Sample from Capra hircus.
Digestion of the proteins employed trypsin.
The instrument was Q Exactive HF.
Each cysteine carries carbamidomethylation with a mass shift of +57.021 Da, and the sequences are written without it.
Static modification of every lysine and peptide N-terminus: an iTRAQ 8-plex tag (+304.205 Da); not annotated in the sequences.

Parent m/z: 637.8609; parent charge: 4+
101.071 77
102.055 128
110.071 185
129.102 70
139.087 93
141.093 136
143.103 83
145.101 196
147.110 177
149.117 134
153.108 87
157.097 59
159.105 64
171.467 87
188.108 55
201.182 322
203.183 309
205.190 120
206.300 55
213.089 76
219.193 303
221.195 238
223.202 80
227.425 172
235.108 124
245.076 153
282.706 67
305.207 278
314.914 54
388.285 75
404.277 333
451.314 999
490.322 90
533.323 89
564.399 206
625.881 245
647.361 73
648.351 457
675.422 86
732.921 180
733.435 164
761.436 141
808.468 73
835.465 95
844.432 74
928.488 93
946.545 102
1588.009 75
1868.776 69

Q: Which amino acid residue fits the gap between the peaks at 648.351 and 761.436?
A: The two peaks differ by 113.085; this matches leucine or isoleucine (L/I), residue mass 113.084.

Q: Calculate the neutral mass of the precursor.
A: The expression (m/z − 1.00728) × 4 evaluates to 2547.414 Da.

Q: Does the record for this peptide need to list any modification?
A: No modification to report.

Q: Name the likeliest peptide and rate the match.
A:
1. VEDLGKVDFEDEIK, 99%

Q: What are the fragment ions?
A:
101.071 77 n/a
102.055 128 immonium E
110.071 185 n/a
129.102 70 n/a
139.087 93 n/a
141.093 136 n/a
143.103 83 n/a
145.101 196 n/a
147.110 177 n/a
149.117 134 n/a
153.108 87 n/a
157.097 59 n/a
159.105 64 n/a
171.467 87 n/a
188.108 55 n/a
201.182 322 n/a
203.183 309 n/a
205.190 120 n/a
206.300 55 n/a
213.089 76 n/a
219.193 303 n/a
221.195 238 n/a
223.202 80 n/a
227.425 172 n/a
235.108 124 n/a
245.076 153 n/a
282.706 67 y2++
305.207 278 n/a
314.914 54 n/a
388.285 75 n/a
404.277 333 b1
451.314 999 y1
490.322 90 n/a
533.323 89 b2
564.399 206 y2
625.881 245 b6++
647.361 73 n/a
648.351 457 b3
675.422 86 b7++
732.921 180 b8++
733.435 164 a4
761.436 141 b4
808.468 73 y4
835.465 95 n/a
844.432 74 n/a
928.488 93 b11++
946.545 102 n/a
1588.009 75 n/a
1868.776 69 n/a

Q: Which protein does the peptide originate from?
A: WD repeat-containing protein 48 (WDR48, A0A452DZK3), residues 396 to 409 (not unique: other genes encoding it, 1).

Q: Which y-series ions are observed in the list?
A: y1, y2 and y4.

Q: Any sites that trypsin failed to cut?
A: 1, C-terminal to K6.